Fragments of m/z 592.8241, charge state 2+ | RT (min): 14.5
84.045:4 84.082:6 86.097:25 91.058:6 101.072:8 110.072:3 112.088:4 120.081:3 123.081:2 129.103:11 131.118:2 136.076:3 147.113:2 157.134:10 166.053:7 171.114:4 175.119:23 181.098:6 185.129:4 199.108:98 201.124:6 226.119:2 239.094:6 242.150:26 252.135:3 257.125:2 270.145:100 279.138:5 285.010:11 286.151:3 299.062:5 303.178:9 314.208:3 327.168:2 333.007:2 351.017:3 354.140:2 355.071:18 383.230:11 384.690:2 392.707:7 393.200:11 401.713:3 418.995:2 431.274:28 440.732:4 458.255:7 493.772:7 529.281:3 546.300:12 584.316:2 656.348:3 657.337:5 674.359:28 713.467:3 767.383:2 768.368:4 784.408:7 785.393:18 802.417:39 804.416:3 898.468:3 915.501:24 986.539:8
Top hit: [+27.9949]-VAALQQDKQR (prob. 0.85) / something unlisted (prob. 0.15)
Modified residues: formylation on the N-terminus | Formula: C49H85N17O17 | Monoisotopic mass: 1183.6309 Da | Error: +2.3 ppm | Cleavages seen: 8 of 9 | From protein: OmpA-like domain-containing protein (NITMOv2_2507, A0A0K2GD97) | Location: 194-203 | Species: Nitrospira moscoviensis | Stretches of unproven order: V1-A2
Explained peaks: {"175.12": "y1", "303.18": "y2", "431.27": "y3", "546.30": "y4", "674.36": "y5", "802.42": "y6", "401.71": "y6^2", "915.50": "y7", "458.26": "y7^2", "986.54": "y8", "493.77": "y8^2", "199.11": "b2", "270.15": "b3", "383.23": "b4", "286.15": "y2-NH3", "656.35": "y5-H2O", "657.34": "y5-NH3", "784.41": "y6-H2O", "785.39": "y6-NH3", "392.71": "y6-H2O^2", "393.20": "y6-NH3^2", "898.47": "y7-NH3", "181.10": "b2-H2O", "252.14": "b3-H2O", "171.11": "a2", "242.15": "a3", "584.32": "precursor-NH3^2", "157.13": "internal AL-CO", "185.13": "internal AL", "257.13": "internal QQ", "84.05": "Q-NH3 immonium", "84.08": "K-NH3 immonium", "86.10": "L/I immonium", "101.07": "Q immonium", "112.09": "R-NH3 immonium"}

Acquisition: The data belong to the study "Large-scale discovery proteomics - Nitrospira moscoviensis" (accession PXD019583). This one is from Nitrospira moscoviensis. Sample details: strain: M-1; genome: NZ_CP011801.1; material: cells; medium: NOB mineral salts medium with nitrite; setting: membrane bioreactor, steady state; extract: membrane protein fraction (DDM solubilised). The protease here was trypsin. Instrument of acquisition: Q Exactive.